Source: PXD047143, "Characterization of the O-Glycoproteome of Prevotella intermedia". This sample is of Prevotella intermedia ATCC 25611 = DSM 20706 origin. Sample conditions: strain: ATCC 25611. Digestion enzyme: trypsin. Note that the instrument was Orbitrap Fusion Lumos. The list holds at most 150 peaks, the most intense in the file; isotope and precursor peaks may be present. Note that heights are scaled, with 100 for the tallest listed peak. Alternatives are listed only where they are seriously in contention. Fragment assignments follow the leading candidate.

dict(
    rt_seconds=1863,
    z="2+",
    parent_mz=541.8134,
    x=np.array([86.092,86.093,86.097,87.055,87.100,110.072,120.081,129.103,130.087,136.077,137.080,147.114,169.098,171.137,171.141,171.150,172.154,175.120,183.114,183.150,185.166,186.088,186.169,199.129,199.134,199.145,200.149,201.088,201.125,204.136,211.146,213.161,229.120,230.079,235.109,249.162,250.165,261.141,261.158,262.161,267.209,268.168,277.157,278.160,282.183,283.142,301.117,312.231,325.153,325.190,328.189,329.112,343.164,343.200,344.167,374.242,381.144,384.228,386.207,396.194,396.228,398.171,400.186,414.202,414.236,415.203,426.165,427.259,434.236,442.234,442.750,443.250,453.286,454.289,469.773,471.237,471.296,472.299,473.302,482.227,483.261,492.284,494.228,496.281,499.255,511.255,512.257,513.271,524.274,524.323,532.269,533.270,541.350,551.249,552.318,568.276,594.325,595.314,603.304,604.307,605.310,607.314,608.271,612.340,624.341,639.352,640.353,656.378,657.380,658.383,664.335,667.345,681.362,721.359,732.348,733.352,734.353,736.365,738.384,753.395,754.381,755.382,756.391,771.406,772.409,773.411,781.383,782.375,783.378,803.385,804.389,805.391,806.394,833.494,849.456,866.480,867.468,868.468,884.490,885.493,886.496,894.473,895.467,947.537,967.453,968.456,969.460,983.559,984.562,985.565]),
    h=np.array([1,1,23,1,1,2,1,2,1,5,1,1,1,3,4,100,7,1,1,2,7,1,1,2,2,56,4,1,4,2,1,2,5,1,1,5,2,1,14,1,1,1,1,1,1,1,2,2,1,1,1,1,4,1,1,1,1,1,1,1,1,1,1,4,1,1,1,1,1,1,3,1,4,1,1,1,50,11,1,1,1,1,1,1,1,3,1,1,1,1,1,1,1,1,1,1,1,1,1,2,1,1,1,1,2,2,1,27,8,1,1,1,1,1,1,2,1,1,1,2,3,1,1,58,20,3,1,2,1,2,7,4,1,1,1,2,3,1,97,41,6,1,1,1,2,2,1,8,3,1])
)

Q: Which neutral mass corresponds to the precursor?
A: M = (m/z − 1.00728) × 2 = 1081.612 Da.

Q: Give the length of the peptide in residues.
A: Its length is 11 residues.

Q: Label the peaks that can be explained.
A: a2 = 171.15; y9 = 884.49; y8 = 771.41; b2 = 199.15; y5 = 471.30; y9 isotope = 885.49; y7 = 656.38; Imm-L/I = 86.10; y8 isotope = 772.41; y3 = 261.16; y5 isotope = 472.30; y7 isotope = 657.38; y10 = 983.56; a2 isotope = 172.15; internal VI-CO = 185.17; y9 2nd isotope = 886.50; internal ID = 229.12; b2 isotope = 200.15; internal IDNA = 414.20; internal IDN = 343.16; internal ID-CO = 201.13; y10 isotope = 984.56; y8-NH3 = 754.38; y9-NH3 = 867.47; y8 2nd isotope = 773.41; y9++ = 442.75; internal VI = 213.16; y7-NH3 = 639.35; internal DNA = 301.12; b3 = 312.23; y2 = 204.14; y1-H2O = 129.10; internal PI-CO = 183.15; y9-H2O = 866.48; y8-H2O = 753.40; internal VID = 328.19; internal PIG = 268.17; y1 = 147.11; Imm-L/I isotope = 87.10; y4 = 374.24; y8++ = 386.21; b4 = 427.26; y9++ isotope = 443.25; y9-NH3 isotope = 868.47; b6 = 612.34; y8-NH3 isotope = 755.38; internal PI = 211.15; y9-NH3++ = 434.24; internal DN = 230.08; y7 2nd isotope = 658.38; internal PIGG = 325.19; internal DNAP = 398.17; internal NAPI = 396.23; y8-NH3 2nd isotope = 756.39; y10++ = 492.28; y10 2nd isotope = 985.57; y3 isotope = 262.16; b6-NH3 = 595.31; internal NAP = 283.14; y5 2nd isotope = 473.30; b5-NH3 = 524.27; internal VI-CO isotope = 186.17; internal VIDN = 442.23; internal IDN isotope = 344.17; y7-NH3 isotope = 640.35; internal AP = 169.10; y1-NH3 = 130.09; internal NA = 186.09; internal API = 282.18; internal IDNA isotope = 415.20; b6-H2O = 594.33; Imm-N = 87.06

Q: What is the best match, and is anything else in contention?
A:
* VVIDNAPIGGK (99%)
Another precursor seems to contribute: LYAEAGWNR (2+), giving y1 = 175.12; b2 = 277.16; y4 = 532.27; y5 = 603.30; y6 = 732.35; y7 = 803.39